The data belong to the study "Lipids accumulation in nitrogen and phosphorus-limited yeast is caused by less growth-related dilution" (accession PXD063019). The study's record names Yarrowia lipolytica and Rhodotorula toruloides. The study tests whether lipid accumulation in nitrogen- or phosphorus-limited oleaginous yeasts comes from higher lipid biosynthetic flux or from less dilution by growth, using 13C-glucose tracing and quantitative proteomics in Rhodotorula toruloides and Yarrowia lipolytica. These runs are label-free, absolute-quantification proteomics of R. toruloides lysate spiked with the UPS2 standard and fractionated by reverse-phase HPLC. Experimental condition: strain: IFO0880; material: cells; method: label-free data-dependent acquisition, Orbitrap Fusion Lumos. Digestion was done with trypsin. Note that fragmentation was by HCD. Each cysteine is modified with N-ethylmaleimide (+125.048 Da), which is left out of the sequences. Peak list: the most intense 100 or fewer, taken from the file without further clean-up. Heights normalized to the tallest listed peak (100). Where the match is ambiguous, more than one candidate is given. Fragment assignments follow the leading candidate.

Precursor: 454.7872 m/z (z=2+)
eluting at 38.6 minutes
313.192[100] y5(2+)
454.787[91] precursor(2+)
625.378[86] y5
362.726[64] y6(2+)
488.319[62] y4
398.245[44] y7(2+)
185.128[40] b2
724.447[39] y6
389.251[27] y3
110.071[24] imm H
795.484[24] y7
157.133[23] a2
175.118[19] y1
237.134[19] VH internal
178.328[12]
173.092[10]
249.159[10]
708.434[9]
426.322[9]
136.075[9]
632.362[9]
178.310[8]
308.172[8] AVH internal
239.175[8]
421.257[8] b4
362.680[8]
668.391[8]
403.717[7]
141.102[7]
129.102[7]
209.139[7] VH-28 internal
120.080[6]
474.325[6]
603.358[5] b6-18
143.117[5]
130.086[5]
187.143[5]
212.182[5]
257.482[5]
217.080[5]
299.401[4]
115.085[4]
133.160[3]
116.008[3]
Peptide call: IAVHVTIR (prob. 99%)
PTMs: none; Monoisotopic mass: 907.5603 Da; Error: -0.5 ppm; Matched intensity: 80%; Observed mass: 907.560 Da; Residues whose order the peaks leave open: T6-I7